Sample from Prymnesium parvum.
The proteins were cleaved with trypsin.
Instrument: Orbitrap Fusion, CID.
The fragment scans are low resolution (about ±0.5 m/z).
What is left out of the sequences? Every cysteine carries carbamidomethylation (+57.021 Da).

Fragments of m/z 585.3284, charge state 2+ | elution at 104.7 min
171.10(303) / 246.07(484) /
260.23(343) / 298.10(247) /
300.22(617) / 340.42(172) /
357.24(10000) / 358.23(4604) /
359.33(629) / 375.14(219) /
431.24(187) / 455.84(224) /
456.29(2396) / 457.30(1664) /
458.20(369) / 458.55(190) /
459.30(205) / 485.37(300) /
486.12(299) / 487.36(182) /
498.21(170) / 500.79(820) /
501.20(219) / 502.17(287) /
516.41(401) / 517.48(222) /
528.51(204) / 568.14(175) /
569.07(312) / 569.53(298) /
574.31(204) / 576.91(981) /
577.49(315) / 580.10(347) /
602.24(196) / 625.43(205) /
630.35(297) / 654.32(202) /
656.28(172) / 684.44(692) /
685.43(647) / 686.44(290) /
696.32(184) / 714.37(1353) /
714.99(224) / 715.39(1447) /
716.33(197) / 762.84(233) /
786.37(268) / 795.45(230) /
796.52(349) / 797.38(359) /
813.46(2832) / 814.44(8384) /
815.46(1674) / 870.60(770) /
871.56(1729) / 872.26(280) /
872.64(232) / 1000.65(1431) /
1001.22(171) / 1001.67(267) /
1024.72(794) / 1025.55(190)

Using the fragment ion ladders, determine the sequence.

Precursor (2+) at m/z 585.3284: neutral mass 1168.642 Da.

For the y series, read from the C-terminus and start from water plus a proton (19.018):
y2 260.23: +241.21 = a gap (could be K/Q + L/I, in either order)
y3 357.24: +97.01 = P
y4 456.29: +99.05 = V
y5 569.53: +113.24 = L/I
y6 684.44: +114.91 = D
y7 870.60: +186.16 = W
Last y ion to MH+: 299.05 = a gap (could be L/I + W, in either order)

Starting from a proton (1.007), the b series reads from the N-terminus:
b2 171.10: +170.09 = a gap (could be A + V, or G + L/I, in either order)
b3 300.22: +129.12 = E
b 714.37: +414.15 = residues not identified by this step
b 813.46: +99.09 = V
Last b ion to MH+ minus water: 338.18 = residues not identified by this step

Partial sequence: <gap 170.09>EWDLVP<gap 241.21>. L = Leu or Ile.

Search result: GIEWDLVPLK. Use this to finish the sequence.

GI accounts for the 170.09 gap (calc. 170.106).
LK accounts for the 241.21 gap (calc. 241.179).
Its calculated mass is 1168.649 Da, and the precursor gives 1168.642.

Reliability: near certain, 99%
Explained peaks:
* 171.10 = b2
* 260.23 = y2
* 300.22 = b3
* 357.24 = y3
* 456.29 = y4
* 569.53 = y5
* 684.44 = y6
* 696.32 = b6-H2O
* 714.37 = b6
* 795.45 = b7-H2O
* 813.46 = b7
* 870.60 = y7